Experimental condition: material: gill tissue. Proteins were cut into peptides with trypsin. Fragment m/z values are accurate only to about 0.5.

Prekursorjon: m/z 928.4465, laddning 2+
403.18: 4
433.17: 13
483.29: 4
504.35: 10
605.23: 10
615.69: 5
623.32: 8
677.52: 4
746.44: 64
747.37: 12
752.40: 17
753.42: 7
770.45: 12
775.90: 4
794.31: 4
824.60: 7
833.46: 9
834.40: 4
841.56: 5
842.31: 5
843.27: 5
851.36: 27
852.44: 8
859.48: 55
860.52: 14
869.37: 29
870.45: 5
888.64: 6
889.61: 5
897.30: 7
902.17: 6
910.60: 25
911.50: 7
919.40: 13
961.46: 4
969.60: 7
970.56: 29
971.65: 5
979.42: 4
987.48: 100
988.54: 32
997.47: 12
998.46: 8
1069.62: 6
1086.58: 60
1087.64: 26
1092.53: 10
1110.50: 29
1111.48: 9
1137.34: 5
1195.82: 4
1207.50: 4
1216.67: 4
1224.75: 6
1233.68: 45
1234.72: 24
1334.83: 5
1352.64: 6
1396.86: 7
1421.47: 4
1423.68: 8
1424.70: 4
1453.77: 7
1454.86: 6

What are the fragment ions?
y5+ (433.17), y6+ (504.35), y8+ (746.44), y9+ (859.48), y10+ (987.48), y11+ (1086.58), y12+ (1233.68), y13+ (1396.86), y14+ (1453.77), b4+ (403.18), b6+ (623.32), b7+ (770.45), b8+ (869.37), b9+ (997.47), b10+ (1110.50), b12+ (1352.64), b13+ (1423.68), y9-H2O+ (841.56), y10-H2O+ (969.60), y10-NH3+ (970.56), y11-NH3+ (1069.62), y12-NH3+ (1216.67), y16-H2O++ (833.46), b6-H2O+ (605.23), b7-H2O+ (752.40), b8-H2O+ (851.36), b9-H2O+ (979.42), b10-H2O+ (1092.53), b11-NH3+ (1207.50), prec-H2O++ (919.40), y8+ isotope (747.37), b7-H2O+ isotope (753.42), b8-H2O+ isotope (852.44), y9+ isotope (860.52), b8+ isotope (870.45), y10-NH3+ isotope (971.65), y10+ isotope (988.54), b9+ isotope (998.46), y11+ isotope (1087.64), b10+ isotope (1111.48), y12+ isotope (1234.72), b13+ isotope (1424.70), y14+ isotope (1454.86)

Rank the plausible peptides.
ATDDGYFVQINQAGTGAK, 99%

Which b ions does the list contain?
b4, b6, b7, b8, b9, b10, b12 and b13.

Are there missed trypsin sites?
Zero missed sites.